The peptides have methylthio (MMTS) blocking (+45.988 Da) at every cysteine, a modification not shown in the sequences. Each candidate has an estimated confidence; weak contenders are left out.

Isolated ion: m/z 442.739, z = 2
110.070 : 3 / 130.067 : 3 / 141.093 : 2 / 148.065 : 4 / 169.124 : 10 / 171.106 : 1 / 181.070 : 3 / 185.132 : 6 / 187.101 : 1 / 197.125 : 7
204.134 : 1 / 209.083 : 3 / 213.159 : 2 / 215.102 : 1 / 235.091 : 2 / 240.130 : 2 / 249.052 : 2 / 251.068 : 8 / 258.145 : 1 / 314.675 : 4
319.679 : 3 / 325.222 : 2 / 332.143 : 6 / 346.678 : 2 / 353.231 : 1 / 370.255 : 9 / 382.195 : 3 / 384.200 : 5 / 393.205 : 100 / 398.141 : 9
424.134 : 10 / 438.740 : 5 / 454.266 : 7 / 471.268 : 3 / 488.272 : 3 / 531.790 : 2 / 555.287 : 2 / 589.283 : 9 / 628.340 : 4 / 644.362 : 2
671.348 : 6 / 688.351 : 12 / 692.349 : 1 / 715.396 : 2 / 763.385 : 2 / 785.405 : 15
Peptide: VPVKEPSE (high, 98%)
Modifications: none
Elemental formula: C39H65N9O14
Theoretical neutral mass: 883.4651 Da
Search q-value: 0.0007
Organism: Heligmosomoides polygyrus
Cleavage: one end was not made by the enzyme
Assignments:
393.21: y7++
785.41: y7
688.35: y6
589.28: y5
454.27: PVKE internal
197.13: b2
332.14: y3
384.20: y7-H2O++
235.09: y2
325.22: PVK internal
258.15: KE internal
204.13: b4-NH3++

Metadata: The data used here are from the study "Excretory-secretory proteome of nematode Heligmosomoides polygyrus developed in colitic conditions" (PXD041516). Species of origin: Heligmosomoides polygyrus bakeri. The sample: material: excretory-secretory products; time: L4 stage (6 days post infection). The protease used was trypsin. Mass spectrometer used: LTQ Orbitrap Elite.